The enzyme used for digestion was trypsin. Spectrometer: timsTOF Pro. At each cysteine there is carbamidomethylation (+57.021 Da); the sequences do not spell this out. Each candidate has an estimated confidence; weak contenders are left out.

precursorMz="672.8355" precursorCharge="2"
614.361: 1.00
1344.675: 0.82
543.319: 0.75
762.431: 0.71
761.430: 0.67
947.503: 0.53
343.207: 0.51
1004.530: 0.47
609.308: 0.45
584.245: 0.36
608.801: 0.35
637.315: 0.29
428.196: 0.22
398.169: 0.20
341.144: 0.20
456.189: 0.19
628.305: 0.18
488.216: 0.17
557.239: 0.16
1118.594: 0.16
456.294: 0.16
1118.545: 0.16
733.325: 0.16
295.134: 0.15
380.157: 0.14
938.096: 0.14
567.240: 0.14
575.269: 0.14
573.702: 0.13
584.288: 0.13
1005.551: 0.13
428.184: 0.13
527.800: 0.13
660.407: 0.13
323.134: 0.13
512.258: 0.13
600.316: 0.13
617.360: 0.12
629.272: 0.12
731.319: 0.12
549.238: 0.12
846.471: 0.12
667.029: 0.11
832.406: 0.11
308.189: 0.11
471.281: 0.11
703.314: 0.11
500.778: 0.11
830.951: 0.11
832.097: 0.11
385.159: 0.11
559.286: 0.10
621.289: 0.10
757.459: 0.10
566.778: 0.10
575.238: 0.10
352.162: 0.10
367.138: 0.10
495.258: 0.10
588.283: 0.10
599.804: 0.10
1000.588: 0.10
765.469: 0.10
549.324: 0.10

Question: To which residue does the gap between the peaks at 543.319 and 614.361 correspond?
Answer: Here the gap is 71.042, a match for alanine (A) with its residue mass of 71.037.

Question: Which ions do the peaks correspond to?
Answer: 343.207 y3 +PAR; 456.294 y4 +L; 543.319 y5 +S; 614.361 y6 +A; 761.430 y7 +F; 947.503 y8 +W; 1004.530 y9 +G; 608.801 y11²⁺ +PD; 637.315 y12²⁺ +G; 341.144 b4; 398.169 b5 +G; 584.245 b6 +W; 731.319 b7 +F; 599.804 y11-H2O²⁺; 628.305 y12-H2O²⁺; 323.134 b4-H2O; 380.157 b5-H2O; 703.314 a7; 456.189 internal-PDGW; 609.308 y11²⁺ 13C

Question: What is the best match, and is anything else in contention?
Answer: AGPDGWFASLPAR, secure

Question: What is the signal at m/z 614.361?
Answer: At m/z 614.361: y6, corresponding to the last 6 residues (ASLPAR), charge 1+.